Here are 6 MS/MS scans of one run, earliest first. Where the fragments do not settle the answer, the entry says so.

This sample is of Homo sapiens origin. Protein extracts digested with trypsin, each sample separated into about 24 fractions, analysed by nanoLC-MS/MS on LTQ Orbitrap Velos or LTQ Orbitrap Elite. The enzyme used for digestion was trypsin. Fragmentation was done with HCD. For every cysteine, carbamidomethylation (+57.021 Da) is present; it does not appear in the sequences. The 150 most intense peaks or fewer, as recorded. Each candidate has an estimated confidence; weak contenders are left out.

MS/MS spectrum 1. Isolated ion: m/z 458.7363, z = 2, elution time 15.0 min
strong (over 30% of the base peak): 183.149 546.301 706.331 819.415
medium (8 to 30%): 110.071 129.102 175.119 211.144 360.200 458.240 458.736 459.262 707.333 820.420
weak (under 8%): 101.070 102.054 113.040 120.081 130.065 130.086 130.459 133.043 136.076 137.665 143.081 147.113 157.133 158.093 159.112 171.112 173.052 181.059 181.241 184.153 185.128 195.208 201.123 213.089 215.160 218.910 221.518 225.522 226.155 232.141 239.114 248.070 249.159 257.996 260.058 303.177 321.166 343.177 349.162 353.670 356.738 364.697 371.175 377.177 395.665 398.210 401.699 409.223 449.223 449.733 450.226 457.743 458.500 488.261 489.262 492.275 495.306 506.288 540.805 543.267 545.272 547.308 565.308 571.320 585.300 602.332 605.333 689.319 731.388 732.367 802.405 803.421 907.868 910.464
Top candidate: PLCSVQGR (99%)
Explained peaks:
Imm-Q	101.070
Imm-C(cam)	133.043
y1-NH3	158.093
y1	175.119
a2	183.149
a2 M+1	184.153
b2	211.144
y2	232.141
int CS	248.070
a3	343.177
y6²⁺	353.670
y3	360.200
b3	371.175
y7-NH3²⁺	401.699
parent-H2O²⁺	449.733
parent²⁺	458.736
y5	546.301
y5 M+1	547.308
y6	706.331
y6 M+1	707.333
y7	819.415
y7 M+1	820.420

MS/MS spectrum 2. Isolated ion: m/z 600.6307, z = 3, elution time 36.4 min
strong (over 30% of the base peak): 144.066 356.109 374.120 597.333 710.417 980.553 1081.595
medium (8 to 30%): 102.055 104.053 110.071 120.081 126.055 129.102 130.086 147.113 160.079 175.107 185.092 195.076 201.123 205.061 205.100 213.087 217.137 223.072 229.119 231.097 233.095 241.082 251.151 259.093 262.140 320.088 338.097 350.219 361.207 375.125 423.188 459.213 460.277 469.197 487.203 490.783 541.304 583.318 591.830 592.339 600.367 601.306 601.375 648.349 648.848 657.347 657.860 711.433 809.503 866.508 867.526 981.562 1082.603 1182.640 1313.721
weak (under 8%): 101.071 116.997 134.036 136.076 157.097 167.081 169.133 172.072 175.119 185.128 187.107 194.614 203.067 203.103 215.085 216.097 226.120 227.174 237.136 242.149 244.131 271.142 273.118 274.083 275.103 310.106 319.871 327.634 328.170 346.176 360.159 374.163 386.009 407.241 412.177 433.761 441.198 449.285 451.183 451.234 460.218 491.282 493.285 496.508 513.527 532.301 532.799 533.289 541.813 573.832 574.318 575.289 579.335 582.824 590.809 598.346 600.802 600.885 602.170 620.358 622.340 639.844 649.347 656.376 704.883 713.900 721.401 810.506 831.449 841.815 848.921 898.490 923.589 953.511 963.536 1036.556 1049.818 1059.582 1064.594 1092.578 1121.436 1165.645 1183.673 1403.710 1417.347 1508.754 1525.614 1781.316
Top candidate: [Acetyl]-ESDIMTTNGVIHVVDK (99%)
Explained peaks:
Imm-E	102.055
Imm-M	104.053
Imm-H	110.071
y1-H2O	129.102
y1-NH3	130.086
a1	144.066
y1	147.113
int GV	157.097
int NG	172.072
int TT-CO	175.107
int TT-H2O	185.092
int DI-CO	201.123
int SD	203.067
int TT	203.103
int MT-CO	205.100
int MT-H2O	215.085
int TN	216.097
int DI	229.119
a2	231.097
int MT	233.095
int HV	237.136
b2-H2O	241.082
y2-H2O	244.131
int IH	251.151
b2	259.093
y2	262.140
int NGV	271.142
int TNG	273.118
int VIH	350.219
b3-H2O	356.109
int DIM	360.159
y3	361.207
b3	374.120
b3 M+1	375.125
int GVIH	407.241
y8²⁺	433.761
int VIHV	449.285
y4	460.277
b4-H2O	469.197
b4	487.203
y9²⁺	490.783
y9²⁺ M+1	491.282
y10-H2O²⁺	532.301
y10-H2O²⁺ M+1	532.799
y10²⁺	541.304
y11-H2O²⁺	582.824
y11-NH3²⁺	583.318
y11²⁺	591.830
y5	597.333
y12-H2O²⁺	648.349
y12-H2O²⁺ M+1	648.848
y12-H2O²⁺ M+2	649.347
y12²⁺	657.347
y13-H2O²⁺	704.883
y6	710.417
y8	866.508
y9-NH3	963.536
y9	980.553
y9 M+1	981.562
y10	1081.595
y10 M+1	1082.603
y11	1182.640

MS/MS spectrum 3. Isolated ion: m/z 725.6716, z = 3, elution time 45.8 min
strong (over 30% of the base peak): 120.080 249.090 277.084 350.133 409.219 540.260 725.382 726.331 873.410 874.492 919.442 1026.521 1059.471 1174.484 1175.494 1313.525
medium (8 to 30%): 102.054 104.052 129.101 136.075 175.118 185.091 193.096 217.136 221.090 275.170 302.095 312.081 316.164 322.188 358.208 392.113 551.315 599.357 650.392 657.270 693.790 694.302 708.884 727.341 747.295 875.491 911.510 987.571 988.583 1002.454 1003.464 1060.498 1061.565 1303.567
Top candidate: DQ[Deamidated]LRVKMEDGEFWMSFR (75%); else DQLRVKMEDGEFWMSFR as its M+1 isotope (20%)
Explained peaks (best match):
Imm-E	102.054
Imm-M	104.052
Imm-F	120.080
y1	175.118
y2	322.188
y3	409.219
y4	540.260
y6	873.410
y7	1002.454
y7 M+1	1003.464
y8	1059.471
y9	1174.484
y9 M+1	1175.494

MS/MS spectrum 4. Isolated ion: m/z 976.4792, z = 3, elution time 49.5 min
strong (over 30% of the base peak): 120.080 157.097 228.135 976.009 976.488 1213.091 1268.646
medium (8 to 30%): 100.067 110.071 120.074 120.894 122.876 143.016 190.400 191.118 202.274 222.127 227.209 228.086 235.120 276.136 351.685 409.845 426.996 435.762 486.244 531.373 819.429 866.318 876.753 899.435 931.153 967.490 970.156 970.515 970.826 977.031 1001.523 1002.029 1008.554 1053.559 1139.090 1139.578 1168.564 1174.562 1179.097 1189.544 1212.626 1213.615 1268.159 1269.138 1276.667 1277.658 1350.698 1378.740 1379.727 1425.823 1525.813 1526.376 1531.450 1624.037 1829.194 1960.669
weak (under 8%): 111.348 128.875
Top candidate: VGAFQFSSTPHLEFPLDSFSTQQEVK as its M+1 isotope (60%)
Explained peaks:
Imm-H	110.071
Imm-F	120.080
b2	157.097
b3	228.135
int GAF	276.136
b5-NH3	486.244
y7	819.429
parent-H2O³⁺	970.156
y10	1168.564

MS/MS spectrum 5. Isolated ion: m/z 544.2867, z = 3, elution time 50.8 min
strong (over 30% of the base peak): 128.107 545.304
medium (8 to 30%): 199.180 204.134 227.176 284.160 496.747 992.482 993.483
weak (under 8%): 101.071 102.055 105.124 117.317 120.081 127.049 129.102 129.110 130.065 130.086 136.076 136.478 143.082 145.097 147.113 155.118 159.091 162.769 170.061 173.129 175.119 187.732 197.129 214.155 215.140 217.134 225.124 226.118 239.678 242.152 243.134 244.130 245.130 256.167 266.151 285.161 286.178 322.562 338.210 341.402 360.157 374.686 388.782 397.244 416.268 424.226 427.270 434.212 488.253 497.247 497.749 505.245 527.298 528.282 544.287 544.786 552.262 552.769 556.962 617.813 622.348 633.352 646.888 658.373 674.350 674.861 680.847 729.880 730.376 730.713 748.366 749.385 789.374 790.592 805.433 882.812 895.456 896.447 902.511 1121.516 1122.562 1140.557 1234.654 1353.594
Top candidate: [Acetyl]-LQLLEPFDKWDGK (99%)
Explained peaks:
Imm-Q	101.071
Imm-E	102.055
Imm-F	120.081
a1	128.107
y1-H2O	129.102
a1 M+1	129.110
y1-NH3	130.086
y1	147.113
Imm-W	159.091
int LL-CO	199.180
y2	204.134
int QL-CO	214.155
int LE-CO	215.140
int PF-CO	217.134
int LE-H2O	225.124
int LL	227.176
int QL	242.152
int LE	243.134
int DK	244.130
int PF	245.130
a2	256.167
b2-H2O	266.151
b2	284.160
b2 M+1	285.161
int PFD	360.157
y6²⁺	374.686
b3	397.244
int PFDK	488.253
y8²⁺	496.747
y8²⁺ M+1	497.247
y8²⁺ M+2	497.749
y4	505.245
parent³⁺	544.287
y9-H2O²⁺	552.262
y9-H2O²⁺ M+1	552.769
y10²⁺	617.813
b5-NH3	622.348
y11²⁺	674.350
y12-NH3²⁺	729.880
y12-NH3²⁺ M+1	730.376
y6	748.366
y8	992.482
y8 M+1	993.483
y9	1121.516

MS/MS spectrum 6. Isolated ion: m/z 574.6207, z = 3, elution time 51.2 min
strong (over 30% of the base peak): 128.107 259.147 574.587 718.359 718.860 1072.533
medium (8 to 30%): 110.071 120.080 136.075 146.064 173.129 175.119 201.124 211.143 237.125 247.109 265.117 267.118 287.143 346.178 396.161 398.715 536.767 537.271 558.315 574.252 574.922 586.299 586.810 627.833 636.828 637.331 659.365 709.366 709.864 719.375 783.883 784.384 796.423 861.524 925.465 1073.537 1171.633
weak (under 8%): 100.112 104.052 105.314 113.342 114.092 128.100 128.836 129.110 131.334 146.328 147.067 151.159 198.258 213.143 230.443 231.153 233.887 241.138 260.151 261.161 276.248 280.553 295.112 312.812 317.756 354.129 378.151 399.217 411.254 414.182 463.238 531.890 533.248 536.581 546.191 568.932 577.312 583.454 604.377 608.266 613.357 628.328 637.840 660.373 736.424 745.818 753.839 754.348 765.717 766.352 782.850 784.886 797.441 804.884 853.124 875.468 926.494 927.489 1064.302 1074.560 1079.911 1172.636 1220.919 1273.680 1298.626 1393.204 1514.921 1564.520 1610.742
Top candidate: [Acetyl]-IMYTVFEHTFHVR (99%)
Explained peaks:
Imm-M	104.052
Imm-H	110.071
Imm-F	120.080
a1	128.107
a1 M+1	129.110
Imm-Y	136.075
int TV-CO	173.129
y1	175.119
int TV	201.124
int YT-CO	237.125
int YT-H2O	247.109
a2	259.147
a2 M+1	260.151
int YT	265.117
int MY-CO	267.118
b2	287.143
int MY	295.112
int MYT-H2O	378.151
int MYT	396.161
y6²⁺	398.715
y6²⁺ M+1	399.217
y7²⁺	463.238
b4-H2O	533.248
y8²⁺	536.767
y8²⁺ M+1	537.271
y4	558.315
y9²⁺	586.299
y10²⁺	636.828
y10²⁺ M+1	637.331
y5	659.365
y5 M+1	660.373
y11²⁺	718.359
y11²⁺ M+1	718.860
y12²⁺	783.883
y12²⁺ M+1	784.384
y12²⁺ M+2	784.886
y6	796.423
y7	925.465
y8	1072.533
y8 M+1	1073.537